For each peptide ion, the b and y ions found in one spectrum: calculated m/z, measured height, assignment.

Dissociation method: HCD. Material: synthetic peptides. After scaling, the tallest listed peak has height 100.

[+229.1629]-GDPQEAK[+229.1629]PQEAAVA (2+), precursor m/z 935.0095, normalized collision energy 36
287.1917 5 b1
402.2186 100 b2
499.2714 2 b3
592.8374 32 b7^2
627.3300 5 b4
641.3638 2 b8^2
685.3515 4 y7
705.3931 13 b9^2
756.3726 13 b5
769.9144 35 b10^2
805.4329 43 b11^2
840.9515 43 b12^2
890.4857 16 b13^2
1042.6094 4 y8
1113.6465 4 y9
1184.6676 6 b7
1242.6891 1 y10
1467.8004 5 y12

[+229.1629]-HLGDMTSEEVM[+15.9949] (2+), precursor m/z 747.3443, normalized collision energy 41
166.0532 100 y1
265.1216 29 y2
367.2291 53 b1
392.2047 13 b5^2
442.7285 9 b6^2
480.3132 24 b2
486.2445 6 b7^2
537.3347 10 b3
652.3616 76 b4
783.4021 20 b5
884.4498 9 b6
971.4818 4 b7
1100.5244 7 b8
1229.5670 5 b9

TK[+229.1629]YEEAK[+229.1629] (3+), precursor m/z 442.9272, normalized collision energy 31
224.1601 5 y2^2
376.2130 5 b4^2
376.2757 63 y1
447.3128 66 y2
459.3128 100 b2
576.3555 64 y3
613.3633 4 y6^2
622.3762 31 b3
705.3980 15 y4
751.4188 7 b4

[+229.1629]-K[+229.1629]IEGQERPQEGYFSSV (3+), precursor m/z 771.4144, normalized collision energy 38
118.0863 41 y1
205.1183 100 y2
292.1503 11 y3
294.2177 24 b1^2
350.7597 13 b2^2
415.2810 35 b3^2
439.2187 1 y4
443.7917 6 b4^2
507.8210 14 b5^2
572.3423 18 b6^2
587.4281 25 b1
650.3929 27 b7^2
698.9193 4 b8^2
700.5121 8 b2
762.9485 7 b9^2
827.4698 21 b10^2
829.5547 13 b3
855.9806 63 b11^2
886.5762 3 b4
937.5123 76 b12^2
1011.0464 28 b13^2
1014.6348 4 b5
1054.5625 14 b14^2
1098.0785 3 b15^2
1143.6774 8 b6
1169.5586 3 y10
1299.7786 2 b7
1483.6812 3 y13

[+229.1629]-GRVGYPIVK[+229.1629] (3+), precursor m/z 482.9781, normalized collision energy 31
222.1500 9 b2^2
271.6842 2 b3^2
300.1950 10 b4^2
343.2441 39 y4^2
376.2757 46 y1
381.7266 34 b5^2
424.7758 2 y5^2
430.2530 22 b6^2
443.2928 6 b2
475.3441 100 y2
486.7950 28 b7^2
536.3292 17 b8^2
588.4282 28 y3
599.3827 3 b4
685.4810 69 y4
762.4460 10 b5
848.5443 3 y5
905.5658 4 y6
972.5828 6 b7
1004.6342 4 y7
1071.6512 6 b8

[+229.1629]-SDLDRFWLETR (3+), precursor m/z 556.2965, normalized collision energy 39
175.1190 38 y1
276.1666 100 y2
317.2022 5 b1
405.2092 12 y3
408.7243 19 b5^2
432.2292 50 b2
482.2585 5 b6^2
504.2747 26 y7^2
518.2933 25 y4
545.3132 14 b3
575.2982 14 b7^2
618.3302 33 y9^2
631.8402 11 b8^2
660.3402 30 b4
675.8437 2 y10^2
696.3615 29 b9^2
704.3726 21 y5
746.8853 6 b10^2
851.4410 13 y6

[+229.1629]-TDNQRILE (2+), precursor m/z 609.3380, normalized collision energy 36
148.0604 11 y1
261.1445 17 y2
331.2179 18 b1
422.7274 87 b5^2
446.2448 87 b2
479.2694 24 b6^2
530.3297 10 y4
535.8114 36 b7^2
560.2878 28 b3
658.3882 9 y5
688.3463 19 b4
772.4312 100 y6
887.4581 23 y7

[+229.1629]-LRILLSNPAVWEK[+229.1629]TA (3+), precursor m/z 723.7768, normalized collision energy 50
191.1026 6 y2
250.1813 54 b2^2
306.7234 11 b3^2
343.2543 32 b1
363.2654 27 b4^2
419.8074 18 b5^2
463.3234 36 b6^2
499.3554 35 b2
520.3449 100 b7^2
548.3605 58 y3
568.8713 31 b8^2
604.3898 10 b9^2
612.4395 9 b3
677.4031 33 y4
725.5235 14 b4
838.6076 9 b5
863.4824 22 y5
925.6396 17 b6
962.5508 8 y6
1039.6825 70 b7
1207.7725 3 b9
1306.8408 2 b10